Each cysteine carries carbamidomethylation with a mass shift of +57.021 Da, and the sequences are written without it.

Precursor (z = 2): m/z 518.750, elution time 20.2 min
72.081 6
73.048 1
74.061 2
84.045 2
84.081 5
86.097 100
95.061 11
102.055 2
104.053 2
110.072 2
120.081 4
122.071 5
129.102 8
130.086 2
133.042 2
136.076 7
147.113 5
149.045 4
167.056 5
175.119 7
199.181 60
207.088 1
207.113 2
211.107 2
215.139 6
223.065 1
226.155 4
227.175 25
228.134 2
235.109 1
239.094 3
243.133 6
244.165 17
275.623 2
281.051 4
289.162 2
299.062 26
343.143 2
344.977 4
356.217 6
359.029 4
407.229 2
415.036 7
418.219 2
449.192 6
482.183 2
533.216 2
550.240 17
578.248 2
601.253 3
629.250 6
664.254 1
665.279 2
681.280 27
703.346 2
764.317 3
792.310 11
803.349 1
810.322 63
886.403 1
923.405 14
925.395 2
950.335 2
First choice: ILEMTCNR (99%)
Molecular formula: C41H73N13O14S2; Calculated mass: 1035.4841 Da; Cleavages seen: 7 of 7; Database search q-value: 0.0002; Neutral mass: 1035.485 Da; Residues the ladder does not order: none
Annotation: y1 at 175.119, y2 at 289.162, y3 at 449.192, y4 at 550.240, y4²⁺ at 275.623, y5 at 681.280, y6 at 810.322, y7 at 923.405, b2 at 227.175, b3 at 356.217, y4-NH3 at 533.216, y5-NH3 at 664.254, y6-H2O at 792.310, a2 at 199.181, int. LE-CO at 215.139, int. LE at 243.133, imm. T at 74.061, imm. E-H2O at 84.045, imm. L/I at 86.097, imm. E at 102.055, imm. M at 104.053, imm. C(cam) at 133.042

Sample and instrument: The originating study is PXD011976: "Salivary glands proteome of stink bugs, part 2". The sample material stems from Nezara viridula. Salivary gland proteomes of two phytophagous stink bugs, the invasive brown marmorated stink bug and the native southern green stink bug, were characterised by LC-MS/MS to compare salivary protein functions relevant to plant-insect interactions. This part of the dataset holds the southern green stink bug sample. Protease used: trypsin. MS used: Q Exactive Plus.